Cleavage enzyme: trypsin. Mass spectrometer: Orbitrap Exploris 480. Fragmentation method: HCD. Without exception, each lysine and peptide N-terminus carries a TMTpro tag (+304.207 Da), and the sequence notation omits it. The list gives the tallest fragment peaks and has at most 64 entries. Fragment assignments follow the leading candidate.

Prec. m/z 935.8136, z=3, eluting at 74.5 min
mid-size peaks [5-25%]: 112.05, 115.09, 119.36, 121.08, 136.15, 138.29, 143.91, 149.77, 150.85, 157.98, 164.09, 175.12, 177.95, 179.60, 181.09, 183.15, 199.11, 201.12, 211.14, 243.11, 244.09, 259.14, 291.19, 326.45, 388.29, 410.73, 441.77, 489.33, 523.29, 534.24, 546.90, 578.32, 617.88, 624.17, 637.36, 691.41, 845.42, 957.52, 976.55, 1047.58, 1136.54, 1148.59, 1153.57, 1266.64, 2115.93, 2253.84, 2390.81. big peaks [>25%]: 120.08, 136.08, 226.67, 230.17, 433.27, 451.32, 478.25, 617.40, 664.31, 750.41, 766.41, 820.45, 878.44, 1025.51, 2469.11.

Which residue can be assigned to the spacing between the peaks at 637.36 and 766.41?
The difference is 129.05, which corresponds to glutamate (E), residue mass 129.04.

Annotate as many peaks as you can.
y1 at 175.12 | y4 at 478.25 | y6 at 664.31 | y8 at 878.44 | y9 at 1025.51 | y10 at 1153.57 | y11 at 1266.64 | b1 at 433.27 | b3 at 637.36 | b4 at 766.41 | b6 at 976.55 | b7 at 1047.58 | y2-NH3 at 259.14 | y10-NH3 at 1136.54 | imm(F) at 120.08 | imm(Y) at 136.08

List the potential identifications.
QFGEPLASNQYLQFTLADMATR (confidence 99%)

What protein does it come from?
Isobutyryl-CoA dehydrogenase, mitochondrial (ACAD8, Q9UKU7), residues 304 to 325.

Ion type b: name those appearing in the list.
b1, b3, b4, b6 and b7.